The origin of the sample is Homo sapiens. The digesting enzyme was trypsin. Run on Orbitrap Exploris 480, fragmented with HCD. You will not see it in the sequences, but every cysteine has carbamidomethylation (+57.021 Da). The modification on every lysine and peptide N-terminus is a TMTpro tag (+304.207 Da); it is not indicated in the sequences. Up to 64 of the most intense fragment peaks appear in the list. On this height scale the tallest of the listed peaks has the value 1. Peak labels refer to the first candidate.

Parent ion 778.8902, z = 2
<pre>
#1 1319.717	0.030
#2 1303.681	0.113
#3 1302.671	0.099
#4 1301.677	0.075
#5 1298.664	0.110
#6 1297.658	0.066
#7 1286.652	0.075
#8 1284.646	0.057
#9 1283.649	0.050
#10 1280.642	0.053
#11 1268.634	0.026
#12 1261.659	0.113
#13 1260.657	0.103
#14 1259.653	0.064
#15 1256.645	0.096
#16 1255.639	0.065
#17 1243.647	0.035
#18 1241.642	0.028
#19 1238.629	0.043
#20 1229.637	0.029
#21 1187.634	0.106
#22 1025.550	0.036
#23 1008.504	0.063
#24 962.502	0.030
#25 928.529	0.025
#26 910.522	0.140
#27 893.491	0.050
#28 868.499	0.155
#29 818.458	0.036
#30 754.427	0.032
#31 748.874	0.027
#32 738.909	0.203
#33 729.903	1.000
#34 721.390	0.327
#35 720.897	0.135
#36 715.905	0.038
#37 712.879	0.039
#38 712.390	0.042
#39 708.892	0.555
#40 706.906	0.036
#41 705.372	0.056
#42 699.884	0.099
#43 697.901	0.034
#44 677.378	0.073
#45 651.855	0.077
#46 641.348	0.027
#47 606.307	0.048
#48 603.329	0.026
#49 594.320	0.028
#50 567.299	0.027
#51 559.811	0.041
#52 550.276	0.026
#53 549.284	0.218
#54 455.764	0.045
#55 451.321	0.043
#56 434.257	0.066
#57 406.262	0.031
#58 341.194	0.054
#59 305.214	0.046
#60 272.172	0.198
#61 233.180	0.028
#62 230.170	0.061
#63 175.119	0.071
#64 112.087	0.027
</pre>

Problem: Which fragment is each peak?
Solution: y1 175.119, y2 272.172, y9 1008.504, b1 434.257, b2 549.284, b3 606.307, b4 705.372, b5 818.458, b7 962.502, b8^2 559.811, y3-H3PO4 341.194, y6-H3PO4 641.348, y7-H3PO4 754.427, y9-H3PO4 910.522, y9-H3PO4^2 455.764, y10-H3PO4 1025.550, b9-H3PO4 1187.634, b9-H3PO4^2 594.320, a1 406.262, a4 677.378, parent-H3PO4^2 729.903, Imm-R-NH3 112.087, cleaved tag 305.214

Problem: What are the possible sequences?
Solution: EDGVLGSRS(+79.97)PR
ID confidence: very strong
Not ruled out: nothing close

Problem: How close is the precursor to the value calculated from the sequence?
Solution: With a calculated m/z of 778.8913, the error comes to -1.4 ppm.

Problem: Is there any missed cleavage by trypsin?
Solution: Missed sites: 1, after R8.

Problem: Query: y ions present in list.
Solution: y1, y2 and y9.

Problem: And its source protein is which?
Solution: Protein FAM193A (FAM193A, P78312), residues 375 to 385.